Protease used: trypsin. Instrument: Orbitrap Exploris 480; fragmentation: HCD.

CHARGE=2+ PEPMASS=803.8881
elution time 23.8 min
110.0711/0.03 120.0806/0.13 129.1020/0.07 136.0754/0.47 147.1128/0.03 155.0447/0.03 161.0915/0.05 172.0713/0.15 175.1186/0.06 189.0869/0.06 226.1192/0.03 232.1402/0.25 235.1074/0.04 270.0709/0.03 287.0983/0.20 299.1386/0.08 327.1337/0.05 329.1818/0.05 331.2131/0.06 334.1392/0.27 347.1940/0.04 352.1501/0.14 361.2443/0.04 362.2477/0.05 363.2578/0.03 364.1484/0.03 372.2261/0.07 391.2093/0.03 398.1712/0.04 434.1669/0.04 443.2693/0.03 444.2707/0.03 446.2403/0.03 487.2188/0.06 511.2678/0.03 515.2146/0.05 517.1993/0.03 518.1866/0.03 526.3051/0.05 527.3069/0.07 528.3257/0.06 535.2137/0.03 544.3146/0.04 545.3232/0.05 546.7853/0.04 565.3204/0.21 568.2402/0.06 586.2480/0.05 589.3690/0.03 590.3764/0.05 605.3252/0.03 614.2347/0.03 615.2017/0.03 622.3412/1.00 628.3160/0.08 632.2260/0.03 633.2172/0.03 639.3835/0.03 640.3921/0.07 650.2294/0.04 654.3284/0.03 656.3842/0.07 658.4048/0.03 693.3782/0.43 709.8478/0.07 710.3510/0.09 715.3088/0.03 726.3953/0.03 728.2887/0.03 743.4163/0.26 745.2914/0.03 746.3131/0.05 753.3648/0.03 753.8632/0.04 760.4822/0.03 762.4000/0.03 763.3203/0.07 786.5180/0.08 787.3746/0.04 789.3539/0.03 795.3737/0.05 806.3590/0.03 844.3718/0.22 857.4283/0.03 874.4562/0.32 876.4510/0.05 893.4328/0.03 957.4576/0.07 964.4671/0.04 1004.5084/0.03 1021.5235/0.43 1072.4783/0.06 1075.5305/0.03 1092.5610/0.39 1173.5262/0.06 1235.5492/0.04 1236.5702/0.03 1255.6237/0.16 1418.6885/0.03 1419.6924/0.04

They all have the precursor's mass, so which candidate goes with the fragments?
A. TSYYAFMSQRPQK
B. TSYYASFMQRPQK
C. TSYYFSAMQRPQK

Answer: A

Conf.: 99%
Fragment assignments: immonium F 120.0806, y1-H2O 129.1020, immonium Y 136.0754, y1 147.1128, a2 161.0915, b2 189.0869, int PQ 226.1192, int YA 235.1074, int YY-CO 299.1386, int YY 327.1337, b3-H2O 334.1392, b3 352.1501, y3 372.2261, int YYA 398.1712, a4 487.2188, y8++ 511.2678, b4 515.2146, y4 528.3257, y9++ 546.7853, b5-H2O 568.2402, b5 586.2480, y10++ 628.3160, y5 656.3842, y11++ 709.8478, y11++ isotope 710.3510, b6-H2O 715.3088, y6-NH3 726.3953, y6 743.4163, y12++ 753.3648, y12++ isotope 753.8632, precursor-NH3++ 795.3737, y7-NH3 857.4283, y7 874.4562, y8 1021.5235, y9-NH3 1075.5305, y9 1092.5610, b10 1235.5492, y10 1255.6237, y11 1418.6885, y11 isotope 1419.6924